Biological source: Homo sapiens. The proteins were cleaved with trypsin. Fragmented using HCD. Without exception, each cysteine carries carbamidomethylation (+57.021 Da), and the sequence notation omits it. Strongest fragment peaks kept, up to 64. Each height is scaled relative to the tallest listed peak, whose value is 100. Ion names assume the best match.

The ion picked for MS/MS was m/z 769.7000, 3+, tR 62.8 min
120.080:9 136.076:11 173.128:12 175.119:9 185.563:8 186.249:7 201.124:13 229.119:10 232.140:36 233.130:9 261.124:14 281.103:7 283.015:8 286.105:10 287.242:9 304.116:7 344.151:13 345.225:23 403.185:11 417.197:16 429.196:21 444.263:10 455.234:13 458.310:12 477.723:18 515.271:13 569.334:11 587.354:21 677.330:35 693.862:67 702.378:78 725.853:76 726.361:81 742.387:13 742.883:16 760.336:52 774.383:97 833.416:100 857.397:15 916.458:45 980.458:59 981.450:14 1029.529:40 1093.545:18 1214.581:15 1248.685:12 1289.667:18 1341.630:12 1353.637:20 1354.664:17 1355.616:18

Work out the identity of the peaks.
175.119 y1+ | 232.140 y2+ | 345.225 y3+ | 458.310 y4+ | 587.354 y5+ | 702.378 y6+ | 833.416 y7+ | 980.458 y8+ | 1093.545 y9+ | 1353.637 y11+ | 677.330 y11++ | 725.853 y12++ | 774.383 y13++ | 201.124 b2+ | 417.197 b4+ | 760.336 b7+ | 857.397 b8+ | 569.334 y5-H2O+ | 916.458 y8-CH4SO+ | 693.862 y12-CH4SO++ | 742.387 y13-CH4SO++ | 173.128 a2+ | 229.119 EV internal | 233.130 PY-CO internal | 261.124 PY internal | 286.105 SSE-H2O internal | 304.116 SSE internal | 403.185 SSEV internal | 136.076 imm. Y | 742.883 y13-CH4SO++ M+1

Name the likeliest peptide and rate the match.
LSSEVEDPPPYLM[Oxidation]MDELLGR - very strong, 98%

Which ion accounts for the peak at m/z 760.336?
At m/z 760.336: b7+, corresponding to the first 7 residues (LSSEVED), charge 1+.

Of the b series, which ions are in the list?
b2, b4, b7 and b8.